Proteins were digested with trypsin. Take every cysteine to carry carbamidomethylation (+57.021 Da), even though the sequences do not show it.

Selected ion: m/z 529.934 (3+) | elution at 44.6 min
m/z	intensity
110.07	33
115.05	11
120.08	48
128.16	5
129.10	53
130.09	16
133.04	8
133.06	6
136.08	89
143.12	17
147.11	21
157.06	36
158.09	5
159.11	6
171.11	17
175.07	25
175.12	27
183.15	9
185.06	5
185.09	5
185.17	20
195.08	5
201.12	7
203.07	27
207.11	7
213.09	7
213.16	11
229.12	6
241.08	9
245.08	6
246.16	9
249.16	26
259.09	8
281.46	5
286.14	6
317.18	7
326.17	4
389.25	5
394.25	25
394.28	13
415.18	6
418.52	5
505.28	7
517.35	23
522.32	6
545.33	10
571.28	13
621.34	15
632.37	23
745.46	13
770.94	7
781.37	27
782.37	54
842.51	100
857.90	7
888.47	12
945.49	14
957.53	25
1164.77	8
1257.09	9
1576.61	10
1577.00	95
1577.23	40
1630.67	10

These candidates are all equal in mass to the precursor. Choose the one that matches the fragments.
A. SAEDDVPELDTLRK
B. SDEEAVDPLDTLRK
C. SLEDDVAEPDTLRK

Option B. How many b and y ions match? 4 for A, 7 for B and 4 for C.

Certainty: confident
Annotated peaks: 129.10 -> y1-18, 130.09 -> y1-17, 147.11 -> y1, 175.07 -> a2, 185.06 -> b2-18, 203.07 -> b2, 286.14 -> AVD internal, 326.17 -> DPL internal, 415.18 -> EAVD internal, 517.35 -> y4, 632.37 -> y5, 745.46 -> y6, 842.51 -> y7, 957.53 -> y8